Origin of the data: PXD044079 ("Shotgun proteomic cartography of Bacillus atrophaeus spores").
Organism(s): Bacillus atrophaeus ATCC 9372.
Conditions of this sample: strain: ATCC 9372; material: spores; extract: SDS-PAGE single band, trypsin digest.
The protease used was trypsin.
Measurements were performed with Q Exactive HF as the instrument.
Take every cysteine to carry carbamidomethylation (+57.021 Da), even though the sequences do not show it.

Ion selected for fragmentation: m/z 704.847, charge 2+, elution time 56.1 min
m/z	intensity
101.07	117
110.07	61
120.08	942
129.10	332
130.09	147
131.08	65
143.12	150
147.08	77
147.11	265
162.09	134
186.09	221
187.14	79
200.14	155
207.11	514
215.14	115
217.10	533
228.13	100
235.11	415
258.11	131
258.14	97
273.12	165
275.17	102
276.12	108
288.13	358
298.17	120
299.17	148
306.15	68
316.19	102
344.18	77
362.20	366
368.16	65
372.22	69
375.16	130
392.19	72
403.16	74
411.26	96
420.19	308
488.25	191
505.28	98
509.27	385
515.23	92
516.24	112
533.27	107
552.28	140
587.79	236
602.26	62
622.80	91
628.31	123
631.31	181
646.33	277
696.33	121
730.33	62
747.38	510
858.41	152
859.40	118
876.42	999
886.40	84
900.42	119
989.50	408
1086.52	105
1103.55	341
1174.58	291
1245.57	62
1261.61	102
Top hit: FSANIETHFSQK
How sure: very high
Other candidates: -
Molecular formula: C63H93N17O20; Calculated mass: 1407.6783 Da; Explained intensity: 82%; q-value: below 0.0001; From protein: 2-methylcitrate dehydratase (prpD, A0ABM5LYS3); Position in protein: 438-449; Protein's organism: Bacillus atrophaeus; Measured neutral mass: 1407.679 Da; Residues whose order the peaks leave open: none
What each peak is:
101.07 → immonium Q
110.07 → immonium H
120.08 → immonium F
129.10 → y1-H2O
130.09 → y1-NH3
147.11 → y1
186.09 → AN internal
200.14 → NI-CO internal
207.11 → a2
217.10 → b2-H2O
228.13 → NI internal
235.11 → b2
258.14 → y2-NH3
273.12 → SAN internal
275.17 → y2
288.13 → b3-H2O
299.17 → ANI internal
306.15 → b3
362.20 → y3
368.16 → ETH internal
392.19 → a4
403.16 → b4-NH3
420.19 → b4
505.28 → a5
509.27 → y4
516.24 → b5-NH3
533.27 → b5
552.28 → y9(2+)
587.79 → y10(2+)
628.31 → y5-H2O
631.31 → y11(2+)
646.33 → y5
696.33 → precursor-NH3(2+)
747.38 → y6
858.41 → y7-H2O
876.42 → y7
900.42 → b8
989.50 → y8
1086.52 → y9-NH3
1103.55 → y9
1174.58 → y10
1261.61 → y11